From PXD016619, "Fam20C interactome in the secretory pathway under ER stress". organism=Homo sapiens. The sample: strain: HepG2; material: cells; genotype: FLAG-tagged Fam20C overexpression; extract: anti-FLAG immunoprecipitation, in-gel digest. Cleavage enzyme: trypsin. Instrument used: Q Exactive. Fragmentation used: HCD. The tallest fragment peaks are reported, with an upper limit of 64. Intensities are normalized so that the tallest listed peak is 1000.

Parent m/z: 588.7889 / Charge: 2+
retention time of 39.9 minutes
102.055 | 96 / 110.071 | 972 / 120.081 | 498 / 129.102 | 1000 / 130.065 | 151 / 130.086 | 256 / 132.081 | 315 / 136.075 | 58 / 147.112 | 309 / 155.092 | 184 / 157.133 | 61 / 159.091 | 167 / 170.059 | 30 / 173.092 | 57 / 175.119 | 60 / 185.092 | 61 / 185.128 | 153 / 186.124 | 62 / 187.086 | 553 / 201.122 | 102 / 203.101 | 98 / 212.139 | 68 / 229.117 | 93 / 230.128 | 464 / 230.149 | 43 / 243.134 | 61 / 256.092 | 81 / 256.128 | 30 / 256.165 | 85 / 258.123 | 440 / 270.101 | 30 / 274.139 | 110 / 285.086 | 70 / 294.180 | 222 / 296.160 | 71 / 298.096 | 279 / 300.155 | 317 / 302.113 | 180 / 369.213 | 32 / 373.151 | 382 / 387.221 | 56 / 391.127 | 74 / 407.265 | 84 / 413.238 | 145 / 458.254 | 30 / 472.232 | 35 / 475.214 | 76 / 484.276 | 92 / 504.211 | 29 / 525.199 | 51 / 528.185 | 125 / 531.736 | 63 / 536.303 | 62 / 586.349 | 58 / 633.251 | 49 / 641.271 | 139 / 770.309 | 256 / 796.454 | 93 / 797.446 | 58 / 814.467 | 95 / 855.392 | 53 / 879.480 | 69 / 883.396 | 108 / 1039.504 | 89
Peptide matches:
- HC[Carbamidomethyl]TELELFK | 99%
Measured neutral mass: 1175.563 Da
Order not fixed by the main ion series: T3-E4
Peaks accounted for:
102.06 imm(E)
110.07 imm(H)
120.08 imm(F)
129.10 y1-18
130.09 y1-17
147.11 y1
270.10 a2
294.18 y2
298.10 b2
391.13 internal-C[Carbamidomethyl]TE
407.27 y3
504.21 internal-C[Carbamidomethyl]TEL
528.19 b4
536.30 y4
641.27 b5
770.31 b6
879.48 y7
883.40 b7
1039.50 y8